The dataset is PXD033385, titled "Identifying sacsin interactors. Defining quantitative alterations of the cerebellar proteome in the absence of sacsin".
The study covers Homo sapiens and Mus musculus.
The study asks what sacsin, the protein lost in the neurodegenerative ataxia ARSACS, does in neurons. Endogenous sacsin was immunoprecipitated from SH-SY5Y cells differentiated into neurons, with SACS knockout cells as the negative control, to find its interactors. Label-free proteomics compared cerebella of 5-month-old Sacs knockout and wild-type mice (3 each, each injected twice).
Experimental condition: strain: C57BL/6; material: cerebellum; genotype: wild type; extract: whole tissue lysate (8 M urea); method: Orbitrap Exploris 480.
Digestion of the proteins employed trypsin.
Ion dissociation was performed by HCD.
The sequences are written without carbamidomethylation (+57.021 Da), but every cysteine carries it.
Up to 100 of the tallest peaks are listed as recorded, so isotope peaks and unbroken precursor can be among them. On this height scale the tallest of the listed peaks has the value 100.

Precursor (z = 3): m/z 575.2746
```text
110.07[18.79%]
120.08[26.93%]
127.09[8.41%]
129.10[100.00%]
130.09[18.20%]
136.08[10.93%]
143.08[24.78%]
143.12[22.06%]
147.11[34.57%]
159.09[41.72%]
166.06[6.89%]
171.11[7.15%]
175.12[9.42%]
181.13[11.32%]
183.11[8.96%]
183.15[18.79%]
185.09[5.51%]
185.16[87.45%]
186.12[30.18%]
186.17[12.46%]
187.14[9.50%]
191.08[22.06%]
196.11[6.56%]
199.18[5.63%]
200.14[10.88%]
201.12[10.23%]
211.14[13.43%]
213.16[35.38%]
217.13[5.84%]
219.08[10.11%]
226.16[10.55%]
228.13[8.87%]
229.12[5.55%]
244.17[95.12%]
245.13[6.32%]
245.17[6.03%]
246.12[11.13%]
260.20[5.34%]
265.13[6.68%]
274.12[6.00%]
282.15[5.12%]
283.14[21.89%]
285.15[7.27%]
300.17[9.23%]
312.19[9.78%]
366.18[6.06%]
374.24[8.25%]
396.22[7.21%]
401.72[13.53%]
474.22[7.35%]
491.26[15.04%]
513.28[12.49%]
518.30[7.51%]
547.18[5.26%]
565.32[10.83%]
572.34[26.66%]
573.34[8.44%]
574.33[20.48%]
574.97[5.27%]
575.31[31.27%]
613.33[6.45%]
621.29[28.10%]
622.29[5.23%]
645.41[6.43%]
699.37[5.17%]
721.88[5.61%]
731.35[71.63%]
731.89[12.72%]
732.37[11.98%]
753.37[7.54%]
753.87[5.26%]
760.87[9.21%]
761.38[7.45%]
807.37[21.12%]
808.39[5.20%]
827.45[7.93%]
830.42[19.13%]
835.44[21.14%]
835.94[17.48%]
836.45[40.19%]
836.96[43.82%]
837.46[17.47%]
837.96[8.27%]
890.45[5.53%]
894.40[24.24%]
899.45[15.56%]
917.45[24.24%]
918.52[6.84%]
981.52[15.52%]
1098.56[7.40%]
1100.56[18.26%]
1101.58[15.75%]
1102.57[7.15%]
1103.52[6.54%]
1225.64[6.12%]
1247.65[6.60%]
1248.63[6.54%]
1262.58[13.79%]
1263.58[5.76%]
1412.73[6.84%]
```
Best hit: SMLRQDVSWFDDPK
P(correct): 99%
Molecular formula: C76H114N20O24S
Monoisotopic mass: 1722.8036 Da
Precursor mass error: -0.9 ppm
Intensity explained: 38%
Bond coverage: 8 of 13
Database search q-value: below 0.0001
Precursor neutral mass: 1722.802 Da
Order taken from the database: S1-M2, L3-D6
Assigned peaks: 120.08 is F immonium, 129.10 is y1-H2O, 130.09 is y1-NH3, 147.11 is y1, 159.09 is W immonium, 191.08 is a2, 219.08 is b2, 226.16 is y2-H2O, 244.17 is y2, 245.17 is y2 13C, 366.18 is b6²⁺, 474.22 is y4, 513.28 is internal LRQD, 621.29 is y5, 622.29 is y5 13C, 731.35 is b6, 753.37 is y12²⁺, 753.87 is y12²⁺ 13C, 807.37 is y6, 830.42 is b7, 894.40 is y7, 899.45 is b8-H2O, 917.45 is b8, 1103.52 is b9
Probable second peptide in the scan: LVINGKPITIFQERDPTNIK/4 at m/z 574.83, with 213.16 is b2, 260.20 is y2, 374.24 is y3, 572.34 is y5, 1100.56 is y9, 1247.65 is y10